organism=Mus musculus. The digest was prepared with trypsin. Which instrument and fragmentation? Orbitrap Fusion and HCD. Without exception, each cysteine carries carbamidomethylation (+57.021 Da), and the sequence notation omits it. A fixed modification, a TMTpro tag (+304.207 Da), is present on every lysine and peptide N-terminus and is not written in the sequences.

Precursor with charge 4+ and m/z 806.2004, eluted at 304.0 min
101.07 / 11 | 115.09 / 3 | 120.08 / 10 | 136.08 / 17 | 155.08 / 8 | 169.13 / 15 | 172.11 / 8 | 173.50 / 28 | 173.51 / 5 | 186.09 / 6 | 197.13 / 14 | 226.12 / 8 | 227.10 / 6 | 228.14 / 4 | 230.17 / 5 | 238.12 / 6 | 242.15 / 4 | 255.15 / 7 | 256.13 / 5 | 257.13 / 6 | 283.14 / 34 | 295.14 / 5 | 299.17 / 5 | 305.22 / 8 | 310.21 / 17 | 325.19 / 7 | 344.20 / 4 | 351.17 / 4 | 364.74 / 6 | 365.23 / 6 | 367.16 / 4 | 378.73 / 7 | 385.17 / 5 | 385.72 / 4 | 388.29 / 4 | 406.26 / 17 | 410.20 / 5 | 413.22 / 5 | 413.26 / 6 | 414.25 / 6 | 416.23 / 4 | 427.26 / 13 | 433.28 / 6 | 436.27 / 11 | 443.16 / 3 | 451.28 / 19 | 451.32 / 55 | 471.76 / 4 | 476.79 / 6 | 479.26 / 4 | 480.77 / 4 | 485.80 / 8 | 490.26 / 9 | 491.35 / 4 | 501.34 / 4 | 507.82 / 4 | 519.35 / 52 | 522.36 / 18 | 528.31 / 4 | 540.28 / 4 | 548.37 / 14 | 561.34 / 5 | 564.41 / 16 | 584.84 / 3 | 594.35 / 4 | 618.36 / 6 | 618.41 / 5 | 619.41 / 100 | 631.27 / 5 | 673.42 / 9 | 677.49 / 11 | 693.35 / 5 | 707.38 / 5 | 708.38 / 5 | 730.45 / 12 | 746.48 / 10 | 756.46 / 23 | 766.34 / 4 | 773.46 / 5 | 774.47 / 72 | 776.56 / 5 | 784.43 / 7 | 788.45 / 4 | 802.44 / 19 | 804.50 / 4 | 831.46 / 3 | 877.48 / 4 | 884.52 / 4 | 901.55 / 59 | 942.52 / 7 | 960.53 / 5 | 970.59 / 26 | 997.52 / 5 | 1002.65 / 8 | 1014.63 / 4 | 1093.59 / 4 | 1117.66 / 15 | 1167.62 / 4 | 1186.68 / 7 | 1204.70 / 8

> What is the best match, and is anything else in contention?
  TLPGTPVFSYGDELGLQGALPGQPAK: 0.99

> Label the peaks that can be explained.
imm(Q) 101.07
imm(F) 120.08
imm(Y) 136.08
int. PG 155.08
int. PV-CO 169.13
int. QG 186.09
int. PV 197.13
int. QP 226.12
int. PGT-H2O 238.12
int. LQ 242.15
int. PGT 256.13
int. QGA 257.13
int. PGQ 283.14
int. GLQ 299.17
whole tag 305.22
y3++ 310.21
int. PVF 344.20
b1 406.26
y6++ 451.28
y1 451.32
a2 491.35
b2-H2O 501.34
y7++ 507.82
b2 519.35
y2 522.36
y3 619.41
b4 673.42
y4-NH3 730.45
a5 746.48
b5-H2O 756.46
b5 774.47
y6-NH3 884.52
y6 901.55
b7 970.59
y7 1014.63
b8 1117.66
y20-NH3++ 1167.62
b9-H2O 1186.68
b9 1204.70